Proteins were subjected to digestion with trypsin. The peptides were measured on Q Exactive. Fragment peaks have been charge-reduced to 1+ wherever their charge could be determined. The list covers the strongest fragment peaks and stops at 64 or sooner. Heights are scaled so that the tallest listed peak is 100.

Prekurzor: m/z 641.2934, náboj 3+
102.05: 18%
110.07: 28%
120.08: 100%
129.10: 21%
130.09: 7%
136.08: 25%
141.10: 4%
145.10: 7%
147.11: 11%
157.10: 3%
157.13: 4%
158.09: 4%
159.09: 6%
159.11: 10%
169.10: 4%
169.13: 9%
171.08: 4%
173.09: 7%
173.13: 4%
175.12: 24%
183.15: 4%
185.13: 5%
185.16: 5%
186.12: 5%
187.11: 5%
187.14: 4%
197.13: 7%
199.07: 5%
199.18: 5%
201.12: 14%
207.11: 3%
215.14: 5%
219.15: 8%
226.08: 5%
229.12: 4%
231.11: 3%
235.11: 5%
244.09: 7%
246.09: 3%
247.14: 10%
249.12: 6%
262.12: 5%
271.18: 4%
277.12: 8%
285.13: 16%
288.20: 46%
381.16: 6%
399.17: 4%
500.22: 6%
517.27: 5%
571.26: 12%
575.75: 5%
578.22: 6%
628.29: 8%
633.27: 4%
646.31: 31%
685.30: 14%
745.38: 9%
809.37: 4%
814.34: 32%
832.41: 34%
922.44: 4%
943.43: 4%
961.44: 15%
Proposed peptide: HFNTANEFESVENDLR (near certain)
Mods: none
Chemical formula: C82H120N24O30
Calculated monoisotopic mass: 1920.8602 Da
Bonds covered: 12 of 15
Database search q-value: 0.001
Neutral mass: 1920.858 Da
Cleavage: one end was not made by the enzyme
Order not shown by the fragments: H1-F2, F8-E9, N13-D14
Peak annotations: y1 175.12; y2 288.20; y4 517.27; y5 646.31; y6 745.38; y7 832.41; b2 285.13; b3 399.17; b4 500.22; b5 571.26; b6 685.30; b7 814.34; y1-NH3 158.09; y2-NH3 271.18; y5-H2O 628.29; y8-H2O 943.43; b3-H2O 381.16; int. TA-CO 145.10; int. SV-CO 159.11; int. SV-H2O 169.10; int. TA 173.09; int. SV 187.11; int. VE-CO 201.12; int. NE-H2O 226.08; int. VE 229.12; int. NE 244.09; int. EF-CO 249.12; int. FN 262.12; int. EF 277.12; E immonium 102.05; H immonium 110.07; F immonium 120.08